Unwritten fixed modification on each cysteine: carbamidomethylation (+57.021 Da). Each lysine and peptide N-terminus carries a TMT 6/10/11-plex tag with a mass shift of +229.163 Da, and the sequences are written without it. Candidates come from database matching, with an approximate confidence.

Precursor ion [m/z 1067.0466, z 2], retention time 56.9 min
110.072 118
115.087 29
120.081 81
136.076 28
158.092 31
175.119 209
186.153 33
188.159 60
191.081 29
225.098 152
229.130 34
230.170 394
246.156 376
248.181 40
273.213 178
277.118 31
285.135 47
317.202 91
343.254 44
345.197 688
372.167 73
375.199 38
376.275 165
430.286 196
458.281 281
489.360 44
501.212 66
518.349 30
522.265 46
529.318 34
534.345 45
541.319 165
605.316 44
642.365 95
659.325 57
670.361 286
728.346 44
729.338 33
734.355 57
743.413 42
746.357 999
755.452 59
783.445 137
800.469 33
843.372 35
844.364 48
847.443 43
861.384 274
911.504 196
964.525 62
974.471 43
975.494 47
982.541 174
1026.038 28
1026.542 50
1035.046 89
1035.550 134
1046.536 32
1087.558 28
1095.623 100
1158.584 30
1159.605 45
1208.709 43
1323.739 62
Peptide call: DLM[Oxidation]ELQALIDSHFEAR
Probability correct: 99%
Alternatives: none
Molecular formula: C90[13C]4H150N23[15N]O30S
Bonds covered: 15 of 15
Protein match: Troponin T, fast skeletal muscle (Tnnt3, Q9QZ47)
Protein's organism: Mus musculus
Order taken from the database: none
Peak assignments: 110.072 -> immonium H, 120.081 -> immonium F, 158.092 -> y1-NH3, 175.119 -> y1, 225.098 -> internal SH, 229.130 -> y2-NH3, 230.170 -> intact tag, 246.156 -> y2, 277.118 -> internal FE, 285.135 -> internal HF, 317.202 -> a1, 345.197 -> b1, 372.167 -> internal SHF, 375.199 -> y3, 430.286 -> a2, 458.281 -> b2, 501.212 -> internal SHFE, 522.265 -> y4, 541.319 -> b3-CH4SO, 605.316 -> b3, 659.325 -> y5, 670.361 -> b4-CH4SO, 728.346 -> y6-H2O, 734.355 -> b4, 746.357 -> y6, 783.445 -> b5-CH4SO, 843.372 -> y7-H2O, 844.364 -> y7-NH3, 847.443 -> b5, 861.384 -> y7, 911.504 -> b6-CH4SO, 974.471 -> y8, 975.494 -> b6, 982.541 -> b7-CH4SO, 1035.046 -> precursor-CH4SO^2, 1035.550 -> precursor-CH4SO^2 M+1, 1046.536 -> b7, 1087.558 -> y9, 1095.623 -> b8-CH4SO, 1158.584 -> y10, 1208.709 -> b9-CH4SO, 1323.739 -> b10-CH4SO

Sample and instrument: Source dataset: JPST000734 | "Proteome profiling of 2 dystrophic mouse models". Species: Mus musculus. Conditions of this sample: strain: C57BL/6 background; material: tibialis anterior muscle; health: mixed: healthy and Duchenne muscular dystrophy models; time: 16 weeks of age; multiplexed genotypes: wild type, mdx, mdx52 (3 mice each); fraction: IEF fraction 22. Digestion: trypsin. Measured on Q Exactive (HCD).